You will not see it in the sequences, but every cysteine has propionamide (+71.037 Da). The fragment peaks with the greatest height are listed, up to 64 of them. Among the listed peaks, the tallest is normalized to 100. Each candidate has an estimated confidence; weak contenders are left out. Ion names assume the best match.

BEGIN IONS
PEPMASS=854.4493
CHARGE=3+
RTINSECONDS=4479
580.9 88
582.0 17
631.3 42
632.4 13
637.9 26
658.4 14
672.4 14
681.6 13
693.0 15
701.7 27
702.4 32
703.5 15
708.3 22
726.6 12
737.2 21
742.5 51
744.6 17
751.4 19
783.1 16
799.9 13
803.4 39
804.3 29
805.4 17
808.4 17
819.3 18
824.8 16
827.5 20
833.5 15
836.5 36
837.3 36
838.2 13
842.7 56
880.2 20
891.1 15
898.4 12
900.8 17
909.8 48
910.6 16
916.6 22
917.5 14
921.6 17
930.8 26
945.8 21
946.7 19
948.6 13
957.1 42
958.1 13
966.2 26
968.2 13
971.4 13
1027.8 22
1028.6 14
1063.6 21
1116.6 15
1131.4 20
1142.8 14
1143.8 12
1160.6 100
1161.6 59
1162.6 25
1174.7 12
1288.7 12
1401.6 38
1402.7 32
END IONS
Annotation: y7 702.4, y8 +T 803.4, y9 +I 916.6, y10 +F 1063.6, y11 +P 1160.6, y11++ 580.9, y14++ +INL 751.4, y15++ +D 808.4, y17++ +TT 909.8, b11 1174.7, b12 +N 1288.7, b13 +L 1401.6, b16++ +PFI 880.2, b17++ +T 930.8, b21++ 1131.4, y9-H2O 898.4, b8-H2O 827.5, b17-H2O++ 921.6, y6 or b6 631.3, b18-H2O++ or y18-H2O++ 957.1, y18++ or b18++ 966.2, y7 isotope 703.5, y9 isotope 917.5, y11 isotope 1161.6, b13 isotope 1402.7
Top hit: IELSSTLTTDINLPFITADNTGPK
Certainty: good
Elemental formula: C113H185N27O40; Theoretical neutral mass: 2560.3272 Da; Share of listed intensity explained: 51%; Bonds covered: 11 of 23; Observed mass: 2560.326 Da

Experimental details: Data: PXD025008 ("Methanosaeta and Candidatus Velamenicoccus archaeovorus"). Sample conditions: run type: fraction series; organism: Methanosaeta and Candidatus Velamenicoccus archaeovorus (enrichment culture); material: cells; medium: methanogenic medium with limonene as carbon source; extract: 10 000 S pellet (10kS cells); fraction: gel slice 02. The digesting enzyme was trypsin. Fragmentation by CID; spectra measured on LTQ Orbitrap Velos. Fragment masses are of low resolution, good to about 0.5 m/z.